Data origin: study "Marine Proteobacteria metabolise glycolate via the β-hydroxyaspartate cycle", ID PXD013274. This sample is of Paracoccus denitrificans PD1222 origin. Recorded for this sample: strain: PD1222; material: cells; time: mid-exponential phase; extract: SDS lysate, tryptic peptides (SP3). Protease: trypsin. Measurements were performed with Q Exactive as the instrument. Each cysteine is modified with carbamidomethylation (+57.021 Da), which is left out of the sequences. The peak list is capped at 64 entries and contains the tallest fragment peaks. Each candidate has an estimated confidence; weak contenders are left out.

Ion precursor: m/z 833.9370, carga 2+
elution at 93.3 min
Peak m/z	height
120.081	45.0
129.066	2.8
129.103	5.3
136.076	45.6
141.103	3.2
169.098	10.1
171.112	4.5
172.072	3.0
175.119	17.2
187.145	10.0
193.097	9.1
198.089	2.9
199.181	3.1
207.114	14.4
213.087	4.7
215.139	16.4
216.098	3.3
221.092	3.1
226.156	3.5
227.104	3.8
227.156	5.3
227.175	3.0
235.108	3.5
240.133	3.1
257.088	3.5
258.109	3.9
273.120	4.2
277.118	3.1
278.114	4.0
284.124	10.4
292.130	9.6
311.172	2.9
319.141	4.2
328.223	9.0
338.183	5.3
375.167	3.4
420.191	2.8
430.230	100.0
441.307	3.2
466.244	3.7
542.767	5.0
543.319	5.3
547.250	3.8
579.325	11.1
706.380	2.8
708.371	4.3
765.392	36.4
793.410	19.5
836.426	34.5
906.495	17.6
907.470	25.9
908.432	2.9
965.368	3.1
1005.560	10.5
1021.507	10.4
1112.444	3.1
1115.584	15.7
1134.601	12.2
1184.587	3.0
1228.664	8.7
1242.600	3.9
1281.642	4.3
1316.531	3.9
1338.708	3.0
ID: LTNGFEVISYIPGEK - 99%
Modifications: none
Monoisotopic mass: 1665.8614 Da
Precursor error: -1.2 ppm
Matched intensity: 51%
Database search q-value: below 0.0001
Peak identities: y4 = 430.23, y5 = 543.32, y6 = 706.38, y7 = 793.41, y8 = 906.50, y9 = 1005.56, y10 = 1134.60, y12 = 1338.71, b2 = 215.14, y1-H2O = 129.10, b3-H2O = 311.17, a2 = 187.15, internal-NG = 172.07, internal-TN-H2O = 198.09, internal-TN = 216.10, internal-TNG = 273.12, internal-FE = 277.12, internal-PGE = 284.12, internal-NGF = 319.14, internal-TNGF = 420.19, immonium F = 120.08, immonium Y = 136.08
Probable co-eluting peptide: AYGAECTPDFFGYNAAGELQYR, 3+, precursor 834.03. Ions: y1 = 175.12, b2 = 235.11, b3 = 292.13, y2 = 338.18, y3 = 466.24, y4 = 579.33, y5 = 708.37, y6 = 765.39, y7 = 836.43, y8 = 907.47, b9 = 965.37, y9 = 1021.51, b10 = 1112.44, b12 = 1316.53